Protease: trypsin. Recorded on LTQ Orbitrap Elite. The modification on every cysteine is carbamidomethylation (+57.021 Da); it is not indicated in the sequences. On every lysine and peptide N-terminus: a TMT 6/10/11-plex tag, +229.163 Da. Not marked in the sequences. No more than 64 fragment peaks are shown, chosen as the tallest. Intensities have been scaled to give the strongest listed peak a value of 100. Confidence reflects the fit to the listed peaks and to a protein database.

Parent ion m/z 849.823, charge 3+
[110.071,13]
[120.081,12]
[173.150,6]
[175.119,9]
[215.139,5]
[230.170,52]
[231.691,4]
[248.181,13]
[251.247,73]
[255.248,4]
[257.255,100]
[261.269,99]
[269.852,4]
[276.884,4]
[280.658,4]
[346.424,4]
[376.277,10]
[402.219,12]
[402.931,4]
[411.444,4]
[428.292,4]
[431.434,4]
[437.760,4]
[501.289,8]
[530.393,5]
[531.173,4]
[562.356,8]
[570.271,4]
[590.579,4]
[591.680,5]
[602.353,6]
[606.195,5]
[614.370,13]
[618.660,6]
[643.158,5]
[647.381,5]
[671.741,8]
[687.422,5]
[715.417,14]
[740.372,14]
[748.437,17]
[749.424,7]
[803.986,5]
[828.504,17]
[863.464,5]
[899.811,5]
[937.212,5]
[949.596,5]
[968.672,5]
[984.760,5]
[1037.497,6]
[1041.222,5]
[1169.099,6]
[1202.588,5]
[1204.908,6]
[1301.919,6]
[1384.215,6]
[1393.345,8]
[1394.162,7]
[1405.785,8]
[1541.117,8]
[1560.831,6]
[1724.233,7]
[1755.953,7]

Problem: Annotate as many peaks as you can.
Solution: 230.170 cleaved tag, 376.277 y1, 402.219 b2, 501.289 b3, 562.356 y2, 602.353 y5-NH3(2+), 614.370 b4, 687.422 a5, 715.417 b5, 748.437 y3, 828.504 b6, 863.464 y4, 1405.785 y7

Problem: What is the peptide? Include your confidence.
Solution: GDVLTLLNSANKDWWK (almost certain, 99%)

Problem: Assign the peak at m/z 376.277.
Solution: The identity of the m/z 376.277 peak is y1: the last residue (K), charge 1+.

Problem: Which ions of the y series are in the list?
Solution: y1, y2, y3, y4 and y7.

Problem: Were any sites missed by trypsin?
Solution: 1; cleavage was missed after K12.

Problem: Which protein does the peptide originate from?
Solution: Spectrin alpha (MGAL_10B045158, A0A8B6D810), residues 1006 to 1021.